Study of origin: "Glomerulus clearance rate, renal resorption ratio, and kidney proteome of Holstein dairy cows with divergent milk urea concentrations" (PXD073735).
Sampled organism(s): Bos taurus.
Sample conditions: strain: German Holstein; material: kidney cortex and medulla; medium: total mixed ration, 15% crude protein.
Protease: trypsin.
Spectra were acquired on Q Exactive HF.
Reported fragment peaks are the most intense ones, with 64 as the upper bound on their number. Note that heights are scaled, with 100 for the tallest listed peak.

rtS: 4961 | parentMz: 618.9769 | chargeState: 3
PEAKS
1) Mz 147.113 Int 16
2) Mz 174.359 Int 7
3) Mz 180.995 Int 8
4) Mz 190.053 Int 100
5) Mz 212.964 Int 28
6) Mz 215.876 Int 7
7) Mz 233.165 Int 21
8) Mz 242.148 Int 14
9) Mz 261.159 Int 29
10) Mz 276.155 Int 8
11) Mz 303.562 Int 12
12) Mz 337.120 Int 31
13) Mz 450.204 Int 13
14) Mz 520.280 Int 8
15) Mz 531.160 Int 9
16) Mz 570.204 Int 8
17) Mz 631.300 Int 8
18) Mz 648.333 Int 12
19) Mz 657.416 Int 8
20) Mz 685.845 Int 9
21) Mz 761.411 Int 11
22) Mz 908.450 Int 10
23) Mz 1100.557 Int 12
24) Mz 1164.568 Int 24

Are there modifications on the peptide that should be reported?
Yes. To report: acetylation on the N-terminus, oxidation on M1 and oxidation on M9.

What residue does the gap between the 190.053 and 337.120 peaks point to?
The spacing comes out at 147.067. That corresponds to phenylalanine (F), residue mass 147.068.

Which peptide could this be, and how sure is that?
1. (+42.01)-M(+15.99)FLLQGAQM(+15.99)LQMLEK (confident, 99%)

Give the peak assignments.
147.113: y1
276.155: y2
520.280: y4
648.333: y5
761.411: y6
908.450: y7
1164.568: y10
190.053: b1
337.120: b2
450.204: b3
631.300: y5-NH3
233.165: int(FL-CO)
242.148: int(LQ)
261.159: int(FL)

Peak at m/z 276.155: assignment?
The signal at m/z 276.155 is annotated y2: the last 2 residues (EK), charge 1+.